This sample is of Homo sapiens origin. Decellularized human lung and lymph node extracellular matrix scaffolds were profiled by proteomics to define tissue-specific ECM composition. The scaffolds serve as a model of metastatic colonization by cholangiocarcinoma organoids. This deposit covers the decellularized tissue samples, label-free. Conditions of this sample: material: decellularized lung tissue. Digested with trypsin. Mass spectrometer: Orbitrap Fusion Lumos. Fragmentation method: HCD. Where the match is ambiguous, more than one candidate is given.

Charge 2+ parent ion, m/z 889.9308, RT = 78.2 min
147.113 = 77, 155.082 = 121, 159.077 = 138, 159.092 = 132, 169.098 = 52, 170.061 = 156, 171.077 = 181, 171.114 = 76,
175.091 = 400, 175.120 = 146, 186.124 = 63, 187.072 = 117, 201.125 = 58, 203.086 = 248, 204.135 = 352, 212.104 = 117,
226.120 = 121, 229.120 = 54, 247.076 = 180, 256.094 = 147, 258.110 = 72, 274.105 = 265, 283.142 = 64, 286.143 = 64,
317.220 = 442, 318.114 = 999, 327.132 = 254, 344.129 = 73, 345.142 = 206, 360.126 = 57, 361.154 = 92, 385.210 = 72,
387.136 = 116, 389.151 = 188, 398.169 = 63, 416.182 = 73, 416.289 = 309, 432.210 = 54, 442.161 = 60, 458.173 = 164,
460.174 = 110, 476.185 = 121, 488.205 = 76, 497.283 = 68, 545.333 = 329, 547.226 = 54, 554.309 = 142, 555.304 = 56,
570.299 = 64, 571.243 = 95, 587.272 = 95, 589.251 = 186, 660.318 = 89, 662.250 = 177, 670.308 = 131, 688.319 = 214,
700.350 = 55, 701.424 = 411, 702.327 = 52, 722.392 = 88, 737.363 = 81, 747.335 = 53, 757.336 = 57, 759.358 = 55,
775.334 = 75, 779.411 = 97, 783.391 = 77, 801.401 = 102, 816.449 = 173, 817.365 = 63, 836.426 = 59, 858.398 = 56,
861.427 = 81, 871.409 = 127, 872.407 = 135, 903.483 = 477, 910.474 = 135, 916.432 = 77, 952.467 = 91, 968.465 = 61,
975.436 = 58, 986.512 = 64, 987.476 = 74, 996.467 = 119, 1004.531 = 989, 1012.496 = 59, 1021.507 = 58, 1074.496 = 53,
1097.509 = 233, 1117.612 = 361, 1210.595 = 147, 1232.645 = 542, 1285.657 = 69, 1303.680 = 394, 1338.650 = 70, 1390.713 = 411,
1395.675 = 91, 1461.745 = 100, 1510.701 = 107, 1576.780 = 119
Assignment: AMN[Deamidated]ASAN[Deamidated]ITSDGVEVLGK
Confidence: almost certain, 99%
Modifications: deamidation on N3 and deamidation on N7
Chemical formula: C73H123N19O30S
Bonds covered: 15 of 17
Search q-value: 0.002
Neutral mass: 1777.847 Da
Annotation:
147.113: y1
159.077: internal-AS
171.114: internal-LG
175.091: a2
186.124: y2-18
187.072: internal-N[Deamidated]A
201.125: internal-N[Deamidated]I-28
203.086: b2
204.135: y2
229.120: internal-N[Deamidated]I
247.076: internal-MN[Deamidated]
256.094: internal-N[Deamidated]AS-18
274.105: internal-N[Deamidated]AS
286.143: internal-GVE
317.220: y3
318.114: b3
345.142: internal-N[Deamidated]ASA
361.154: a4
385.210: internal-GVEV
389.151: b4
416.289: y4
458.173: b5-18
476.185: b5
545.333: y5
547.226: b6
662.250: b7
701.424: y7
747.335: a8
775.334: b8
816.449: y8
903.483: y9
1004.531: y10
1117.612: y11
1232.645: y12
1303.680: y13
1390.713: y14
1461.745: y15
1576.780: y16